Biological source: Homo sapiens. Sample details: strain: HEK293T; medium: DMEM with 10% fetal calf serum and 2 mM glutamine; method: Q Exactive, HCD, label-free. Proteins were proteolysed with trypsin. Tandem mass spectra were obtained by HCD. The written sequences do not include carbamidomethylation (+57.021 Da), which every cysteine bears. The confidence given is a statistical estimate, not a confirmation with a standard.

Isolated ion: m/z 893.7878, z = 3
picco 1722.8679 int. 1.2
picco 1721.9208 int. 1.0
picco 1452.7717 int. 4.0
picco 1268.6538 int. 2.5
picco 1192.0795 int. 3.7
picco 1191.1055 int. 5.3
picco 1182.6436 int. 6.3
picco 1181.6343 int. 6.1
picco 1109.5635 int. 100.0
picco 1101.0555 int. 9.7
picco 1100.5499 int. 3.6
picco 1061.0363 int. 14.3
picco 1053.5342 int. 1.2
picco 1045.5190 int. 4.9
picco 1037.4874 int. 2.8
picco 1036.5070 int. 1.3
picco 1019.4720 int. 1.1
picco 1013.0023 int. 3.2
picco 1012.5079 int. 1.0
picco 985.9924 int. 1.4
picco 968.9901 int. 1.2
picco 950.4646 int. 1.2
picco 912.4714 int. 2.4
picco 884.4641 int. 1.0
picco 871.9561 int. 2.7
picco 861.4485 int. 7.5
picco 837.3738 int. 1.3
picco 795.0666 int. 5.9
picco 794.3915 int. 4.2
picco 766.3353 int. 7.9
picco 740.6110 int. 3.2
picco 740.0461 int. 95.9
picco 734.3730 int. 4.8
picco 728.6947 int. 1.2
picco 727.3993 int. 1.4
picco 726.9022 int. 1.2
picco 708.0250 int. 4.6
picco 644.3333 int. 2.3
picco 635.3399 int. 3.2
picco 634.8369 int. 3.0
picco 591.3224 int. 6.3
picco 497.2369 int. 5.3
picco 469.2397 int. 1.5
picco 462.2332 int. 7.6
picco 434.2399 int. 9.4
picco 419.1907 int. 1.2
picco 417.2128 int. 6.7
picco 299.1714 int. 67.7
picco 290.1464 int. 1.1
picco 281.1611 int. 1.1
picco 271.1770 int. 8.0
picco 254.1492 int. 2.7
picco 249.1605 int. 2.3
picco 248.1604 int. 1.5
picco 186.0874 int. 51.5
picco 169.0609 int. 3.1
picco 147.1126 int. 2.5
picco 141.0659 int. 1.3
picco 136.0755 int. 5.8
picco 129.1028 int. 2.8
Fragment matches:
147.1126 y1
248.1604 y2
644.3333 y6
1181.6343 y12
591.3224 y12^2+
634.8369 y13^2+
726.9022 y15^2+
861.4485 y18^2+
968.9901 y20^2+
1012.5079 y21^2+
1061.0363 y22^2+
1109.5635 y23^2+
1191.1055 y24^2+
186.0874 b2
299.1714 b3
462.2332 b4
129.1028 y1-18
1100.5499 y23-18^2+
1101.0555 y23-17^2+
169.0609 b2-17
281.1611 b3-18
271.1770 a3
434.2399 a4
497.2369 internal PPSNT
136.0755 imm. Y
635.3399 y13^2+ isotope
727.3993 y15^2+ isotope
1182.6436 y12 isotope
ID: ANLYPPSNTPGDALSPGGGLRPNGQTK
How sure: very strong
Monoisotopic mass: 2678.3412 Da; Mass error: +0.1 ppm; Share of listed intensity explained: 65%; Bonds covered: 13 of 26